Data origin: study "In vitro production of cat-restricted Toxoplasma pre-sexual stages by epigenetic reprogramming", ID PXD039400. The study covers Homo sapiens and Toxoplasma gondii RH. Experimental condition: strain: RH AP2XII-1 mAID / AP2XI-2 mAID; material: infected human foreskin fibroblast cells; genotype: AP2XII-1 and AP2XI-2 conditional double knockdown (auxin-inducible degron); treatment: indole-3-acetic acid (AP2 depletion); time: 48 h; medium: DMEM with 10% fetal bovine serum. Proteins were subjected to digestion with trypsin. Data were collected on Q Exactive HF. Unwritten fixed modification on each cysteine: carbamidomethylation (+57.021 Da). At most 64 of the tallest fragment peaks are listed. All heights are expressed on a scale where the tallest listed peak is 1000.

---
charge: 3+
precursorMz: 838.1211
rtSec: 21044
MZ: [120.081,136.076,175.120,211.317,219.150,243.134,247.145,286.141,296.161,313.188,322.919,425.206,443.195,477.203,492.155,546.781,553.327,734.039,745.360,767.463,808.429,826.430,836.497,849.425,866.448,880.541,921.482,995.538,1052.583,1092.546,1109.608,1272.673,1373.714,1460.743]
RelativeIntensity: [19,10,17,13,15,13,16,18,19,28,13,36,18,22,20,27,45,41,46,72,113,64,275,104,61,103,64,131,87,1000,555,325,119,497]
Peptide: QAIELVGDLISTYGGDLTLHLQR, secure, 99%
Modifications: none; Molecular formula: C111H182N30O36; Calculated monoisotopic mass: 2511.3333 Da; Protein match: HEAT repeat-containing protein (BN1205_012790, B9PYG8); Protein's organism: Toxoplasma gondii; Stretches of unproven order: Q1-I3, E4-D8, G15-D16, T18-L19, H20-Q22
Fragment assignments:
136.076: imm(Y)
175.120: y1+
243.134: int. IE
286.141: int. GDL
296.161: b3-NH3+
313.188: b3+
425.206: b4-NH3+
553.327: y4+
767.463: y6+
808.429: b8-H2O+
826.430: b8+
880.541: y7+
921.482: y17-NH3++
1052.583: b10+
1109.608: y10+
1272.673: y11+
1373.714: y12+
1460.743: b14+